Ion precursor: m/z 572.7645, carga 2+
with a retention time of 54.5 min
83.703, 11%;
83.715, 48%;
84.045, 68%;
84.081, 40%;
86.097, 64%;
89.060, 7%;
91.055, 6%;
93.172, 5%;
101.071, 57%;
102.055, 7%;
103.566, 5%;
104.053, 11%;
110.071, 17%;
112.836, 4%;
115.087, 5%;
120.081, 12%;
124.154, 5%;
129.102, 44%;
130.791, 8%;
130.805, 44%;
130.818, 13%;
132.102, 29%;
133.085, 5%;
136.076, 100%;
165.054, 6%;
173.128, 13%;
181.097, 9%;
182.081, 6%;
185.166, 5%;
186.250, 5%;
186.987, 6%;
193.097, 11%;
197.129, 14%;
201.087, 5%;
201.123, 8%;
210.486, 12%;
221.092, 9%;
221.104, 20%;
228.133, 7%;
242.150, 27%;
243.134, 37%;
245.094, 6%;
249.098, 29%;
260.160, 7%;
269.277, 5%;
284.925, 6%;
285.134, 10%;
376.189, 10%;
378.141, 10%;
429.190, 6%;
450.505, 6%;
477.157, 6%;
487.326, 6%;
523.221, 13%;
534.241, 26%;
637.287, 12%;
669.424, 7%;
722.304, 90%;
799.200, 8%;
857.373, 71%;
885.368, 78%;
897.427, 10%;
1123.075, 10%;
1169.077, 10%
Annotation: 136.076 is Y immonium, 722.304 is b6, 885.368 is b7, 857.373 is a7, 84.045 is a1, 86.097 is L/I immonium, 101.071 is Q immonium, 243.134 is y2-NH3, 132.102 is y1, 249.098 is b2, 242.150 is y2-H2O, 534.241 is b4, 221.104 is a2, 110.071 is H immonium, 104.053 is M immonium, 193.097 is internal GY-CO, 378.141 is b3, 221.092 is internal GY, 102.055 is E immonium, 260.160 is y2
Leading candidate: (pyro)-QHERMGYQL - 99%
Precursor error: +1.2 ppm
Intensity explained: 61%
Source protein: Transcription factor E2-alpha (TCF3, P15923)
Position in protein: 270-278
Order taken from the database: Q1-H2, M5-G6

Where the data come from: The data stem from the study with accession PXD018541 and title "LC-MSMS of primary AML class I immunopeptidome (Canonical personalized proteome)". The sample was obtained from Homo sapiens. The study sought tumor-specific antigens for an anti-leukemia vaccine by deep profiling of MHC class I-presented peptides from primary acute myeloid leukemia samples of 19 patients. Immunopeptidomes were searched against personalized canonical proteomes derived from each patient's RNA sequencing. One patient sample was expanded as a xenograft tumor in immunodeficient mice. Sample details: material: leukemic blasts; clinical group: acute myeloid leukemia; extract: MHC class I peptides. Take into account that no protease digestion was applied to these peptides. Instrument: Q Exactive HF.